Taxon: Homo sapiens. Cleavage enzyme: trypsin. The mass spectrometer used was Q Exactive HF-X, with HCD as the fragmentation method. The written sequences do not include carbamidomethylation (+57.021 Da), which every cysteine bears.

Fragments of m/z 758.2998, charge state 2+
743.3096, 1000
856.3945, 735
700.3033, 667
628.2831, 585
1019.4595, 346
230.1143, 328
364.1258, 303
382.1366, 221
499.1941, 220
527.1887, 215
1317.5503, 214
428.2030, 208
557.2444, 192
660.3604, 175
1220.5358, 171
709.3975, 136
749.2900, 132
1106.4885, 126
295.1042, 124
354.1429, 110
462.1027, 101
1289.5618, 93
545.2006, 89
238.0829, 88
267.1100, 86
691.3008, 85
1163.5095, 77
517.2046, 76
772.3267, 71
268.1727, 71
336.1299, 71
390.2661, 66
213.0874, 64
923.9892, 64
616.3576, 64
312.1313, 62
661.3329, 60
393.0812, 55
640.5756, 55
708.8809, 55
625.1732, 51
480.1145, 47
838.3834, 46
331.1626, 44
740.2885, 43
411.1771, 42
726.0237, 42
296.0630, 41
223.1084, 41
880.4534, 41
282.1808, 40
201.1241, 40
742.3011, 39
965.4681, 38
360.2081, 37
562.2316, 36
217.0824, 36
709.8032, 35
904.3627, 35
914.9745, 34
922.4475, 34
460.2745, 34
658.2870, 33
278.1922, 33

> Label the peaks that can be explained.
268.1727 y2
428.2030 y3
557.2444 y4
628.2831 y5
743.3096 y6
856.3945 y7
1019.4595 y8
1106.4885 y9
1163.5095 y10
1220.5358 y11
296.0630 b2
411.1771 y3-NH3
838.3834 y7-H2O
1289.5618 y12-H3PO4
312.1313 b4-H3PO4
393.0812 b4-NH3
480.1145 b5-NH3
562.2316 b6-H3PO4
749.2900 prec-H2O^2

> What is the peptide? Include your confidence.
1. QS[Phospho]GGSYLDAECSR[Label:13C(6)]	near certain

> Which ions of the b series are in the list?
b2.

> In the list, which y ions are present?
y2, y3, y4, y5, y6, y7, y8, y9, y10 and y11.